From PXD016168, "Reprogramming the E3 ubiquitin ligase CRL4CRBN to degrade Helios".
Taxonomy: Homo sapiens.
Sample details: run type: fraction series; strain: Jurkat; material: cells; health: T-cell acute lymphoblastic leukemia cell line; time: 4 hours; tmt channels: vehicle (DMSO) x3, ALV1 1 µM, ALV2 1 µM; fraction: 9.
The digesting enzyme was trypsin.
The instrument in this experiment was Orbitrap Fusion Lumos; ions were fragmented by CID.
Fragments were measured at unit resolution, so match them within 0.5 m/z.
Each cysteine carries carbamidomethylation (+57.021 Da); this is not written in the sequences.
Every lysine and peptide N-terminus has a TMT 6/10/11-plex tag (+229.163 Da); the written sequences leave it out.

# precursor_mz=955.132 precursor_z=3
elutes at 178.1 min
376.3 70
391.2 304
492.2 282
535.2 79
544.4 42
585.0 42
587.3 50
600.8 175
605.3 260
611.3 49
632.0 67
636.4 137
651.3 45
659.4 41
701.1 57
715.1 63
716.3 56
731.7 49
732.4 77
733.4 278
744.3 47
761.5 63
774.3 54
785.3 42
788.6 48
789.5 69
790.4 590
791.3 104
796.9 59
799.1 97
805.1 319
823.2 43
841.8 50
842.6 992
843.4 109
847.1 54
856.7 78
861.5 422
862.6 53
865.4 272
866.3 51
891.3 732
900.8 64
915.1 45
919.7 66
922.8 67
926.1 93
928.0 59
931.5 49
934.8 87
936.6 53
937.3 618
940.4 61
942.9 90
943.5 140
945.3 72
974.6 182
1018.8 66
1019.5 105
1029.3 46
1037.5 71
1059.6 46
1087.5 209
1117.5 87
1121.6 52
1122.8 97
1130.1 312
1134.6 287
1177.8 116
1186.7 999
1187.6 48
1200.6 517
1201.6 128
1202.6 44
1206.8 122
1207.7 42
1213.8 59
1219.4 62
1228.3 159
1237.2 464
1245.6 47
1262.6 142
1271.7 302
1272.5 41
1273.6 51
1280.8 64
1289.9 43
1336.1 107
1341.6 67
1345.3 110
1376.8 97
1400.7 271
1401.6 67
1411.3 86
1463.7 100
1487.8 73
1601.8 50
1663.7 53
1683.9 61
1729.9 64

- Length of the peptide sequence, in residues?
  23 residues long.

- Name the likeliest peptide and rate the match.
  ENEGMPSLIAESNQCIQQLTSER
Probability correct: 99%

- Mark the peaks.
  - y3, 391.2
- y4, 492.2
- y5-H2O, 587.3
- b9²⁺, 600.8
- y5, 605.3
- b10²⁺, 636.4
- b4, 659.4
- b11²⁺, 701.1
- y12²⁺, 732.4
- y6, 733.4
- b5, 790.4
- b5 isotope, 791.3
- y13²⁺, 796.9
- y7, 861.5
- y7 isotope, 862.6
- b14²⁺, 865.4
- y8, 974.6
- y18²⁺, 1037.5
- b8, 1087.5
- y9-NH3, 1117.5
- b18²⁺, 1130.1
- y9, 1134.6
- b19-H2O²⁺, 1177.8
- b19²⁺, 1186.7
- b9, 1200.6
- b9 isotope, 1201.6
- b20-H2O²⁺, 1228.3
- b20²⁺, 1237.2
- y10-NH3, 1245.6
- y10, 1262.6
- b10, 1271.7
- b21²⁺, 1280.8
- b22-H2O²⁺, 1336.1
- b22²⁺, 1345.3
- y11, 1376.8
- b11, 1400.7
- b11 isotope, 1401.6
- y12, 1463.7
- b12, 1487.8
- b13, 1601.8
- y14, 1663.7
- b14, 1729.9